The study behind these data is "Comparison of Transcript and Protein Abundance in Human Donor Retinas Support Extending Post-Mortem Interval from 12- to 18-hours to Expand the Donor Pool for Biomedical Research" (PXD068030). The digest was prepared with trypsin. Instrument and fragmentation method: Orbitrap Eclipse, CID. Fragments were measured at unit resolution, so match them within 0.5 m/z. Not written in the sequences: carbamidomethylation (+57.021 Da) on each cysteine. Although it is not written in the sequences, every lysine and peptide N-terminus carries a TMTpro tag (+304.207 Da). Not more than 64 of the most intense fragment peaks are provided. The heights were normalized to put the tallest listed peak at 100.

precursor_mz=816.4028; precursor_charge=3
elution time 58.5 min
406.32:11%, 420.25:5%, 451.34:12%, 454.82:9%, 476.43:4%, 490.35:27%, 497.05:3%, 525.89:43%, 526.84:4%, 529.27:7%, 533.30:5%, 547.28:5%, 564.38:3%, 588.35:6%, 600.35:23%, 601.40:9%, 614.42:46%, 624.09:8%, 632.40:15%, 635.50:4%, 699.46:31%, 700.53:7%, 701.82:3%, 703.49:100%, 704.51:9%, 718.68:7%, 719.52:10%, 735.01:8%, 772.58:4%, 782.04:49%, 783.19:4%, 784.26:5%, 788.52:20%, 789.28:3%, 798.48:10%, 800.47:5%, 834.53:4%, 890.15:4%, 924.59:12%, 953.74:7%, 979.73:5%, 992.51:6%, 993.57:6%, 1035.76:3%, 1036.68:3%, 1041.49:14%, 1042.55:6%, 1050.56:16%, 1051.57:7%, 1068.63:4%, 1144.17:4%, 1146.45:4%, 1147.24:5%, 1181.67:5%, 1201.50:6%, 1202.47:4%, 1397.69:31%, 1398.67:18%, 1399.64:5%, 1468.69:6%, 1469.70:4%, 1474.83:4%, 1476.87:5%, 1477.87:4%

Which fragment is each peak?
* 784.26 = y6
* 1041.49 = y8
* 1201.50 = y9
* 1397.69 = y11
* 699.46 = y11 2+
* 1468.69 = y12
* 735.01 = y12 2+
* 924.59 = y16 2+
* 529.27 = b2
* 600.35 = b3
* 406.32 = b5 2+
* 454.82 = b6 2+
* 490.35 = b7 2+
* 1050.56 = b8
* 525.89 = b8 2+
* 624.09 = b10 2+
* 703.49 = b11 2+
* 953.74 = b15 2+
* 1042.55 = y8 isotope
* 1051.57 = b8 isotope
* 1202.47 = y9 isotope
* 1398.67 = y11 isotope
* 1469.70 = y12 isotope

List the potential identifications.
SHAPNPAAPVCPCLEGFYR (99%)

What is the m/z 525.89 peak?
The peak at m/z 525.89 is b8 2+: the first 8 residues (SHAPNPAA), charge 2+.

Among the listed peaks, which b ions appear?
b2, b3, b5, b6, b7, b8, b10, b11 and b15.

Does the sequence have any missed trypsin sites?
There are none.